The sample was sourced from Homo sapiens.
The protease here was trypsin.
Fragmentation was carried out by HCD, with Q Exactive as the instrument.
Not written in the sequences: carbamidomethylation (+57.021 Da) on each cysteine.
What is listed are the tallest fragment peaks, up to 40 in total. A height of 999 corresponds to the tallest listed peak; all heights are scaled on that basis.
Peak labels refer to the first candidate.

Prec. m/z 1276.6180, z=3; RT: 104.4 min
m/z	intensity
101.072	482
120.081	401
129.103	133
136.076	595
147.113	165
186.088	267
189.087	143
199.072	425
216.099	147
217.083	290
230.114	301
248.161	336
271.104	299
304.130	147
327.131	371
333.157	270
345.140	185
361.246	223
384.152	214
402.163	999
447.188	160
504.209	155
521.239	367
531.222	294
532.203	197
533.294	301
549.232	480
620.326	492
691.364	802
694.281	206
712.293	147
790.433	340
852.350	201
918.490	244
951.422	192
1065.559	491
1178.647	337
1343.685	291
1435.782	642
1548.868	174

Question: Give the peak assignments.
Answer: 147.113 is y1 | 248.161 is y2 | 361.246 is y3 | 533.294 is y5 | 620.326 is y6 | 691.364 is y7 | 790.433 is y8 | 918.490 is y9 | 1065.559 is y10 | 1178.647 is y11 | 1435.782 is y14 | 1548.868 is y15 | 217.083 is b2 | 345.140 is b3 | 402.163 is b4 | 549.232 is b5 | 712.293 is b6 | 129.103 is y1-H2O | 199.072 is b2-H2O | 327.131 is b3-H2O | 384.152 is b4-H2O | 531.222 is b5-H2O | 532.203 is b5-NH3 | 694.281 is b6-H2O | 852.350 is b8-H2O | 951.422 is b9-H2O | 189.087 is a2 | 521.239 is a5 | 186.088 is internal QG | 216.099 is internal ASG | 230.114 is internal TQ | 333.157 is internal QGF | 101.072 is imm. Q | 120.081 is imm. F | 136.076 is imm. Y

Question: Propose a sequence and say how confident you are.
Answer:
1. DTQGFYGTVSSPDSGVYEM(+15.99)K(+114.04)IGSIIFQVASGDITK (high)

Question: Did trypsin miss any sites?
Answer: None.

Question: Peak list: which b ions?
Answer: b2, b3, b4, b5 and b6.

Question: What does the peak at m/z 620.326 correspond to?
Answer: m/z 620.326, ion y6, the last 6 residues (SGDITK), charge 1+.

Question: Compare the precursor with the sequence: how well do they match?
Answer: m/z (calc) = 1276.6155; error = +1.9 ppm.